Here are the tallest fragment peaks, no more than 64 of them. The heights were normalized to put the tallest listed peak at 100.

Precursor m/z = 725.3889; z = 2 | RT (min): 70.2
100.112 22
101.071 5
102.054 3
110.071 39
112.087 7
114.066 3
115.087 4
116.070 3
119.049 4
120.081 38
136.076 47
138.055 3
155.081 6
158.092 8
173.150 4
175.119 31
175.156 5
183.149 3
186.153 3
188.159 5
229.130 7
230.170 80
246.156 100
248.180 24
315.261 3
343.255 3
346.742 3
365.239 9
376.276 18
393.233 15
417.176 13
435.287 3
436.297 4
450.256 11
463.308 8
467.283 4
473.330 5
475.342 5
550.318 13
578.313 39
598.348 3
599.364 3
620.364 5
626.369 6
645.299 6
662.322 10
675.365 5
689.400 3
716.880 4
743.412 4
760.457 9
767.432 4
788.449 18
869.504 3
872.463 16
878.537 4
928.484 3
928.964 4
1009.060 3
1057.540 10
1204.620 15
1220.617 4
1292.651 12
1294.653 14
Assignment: [+229.1629]-YGQPLPGFDAR, 99%
Molecular formula: C64[13C]4H101N16[15N]O18; Theoretical neutral mass: 1448.7615 Da; Share of listed intensity explained: 67%; Protein: Insulin-like growth factor-binding protein 3 (IGFBP3, A0A8C0N3M9); Residues: 268-278; Organism: Canis lupus; Observed mass: 1448.763 Da; Residues whose order the peaks leave open: P6-D9
Fragment matches: y1 175.119 | y2 246.156 | y6 662.322 | y8 872.463 | y10 1057.540 | b1 393.233 | b2 450.256 | b3 578.313 | b4 675.365 | b5 788.449 | b9 1204.620 | y1-NH3 158.092 | y2-NH3 229.130 | y6-NH3 645.299 | a1 365.239 | a3 550.318 | a5 760.457 | precursor-NH3++ 716.880 | internal-PG 155.081 | internal-PGFD 417.176 | imm. Q 101.071 | imm. R-NH3 112.087 | imm. F 120.081 | imm. Y 136.076 | intact tag 230.170

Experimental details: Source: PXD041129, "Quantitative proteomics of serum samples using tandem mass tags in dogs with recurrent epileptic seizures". Sample source (organism): Canis lupus. The sample: material: serum. Protease: trypsin. Run on Q Exactive.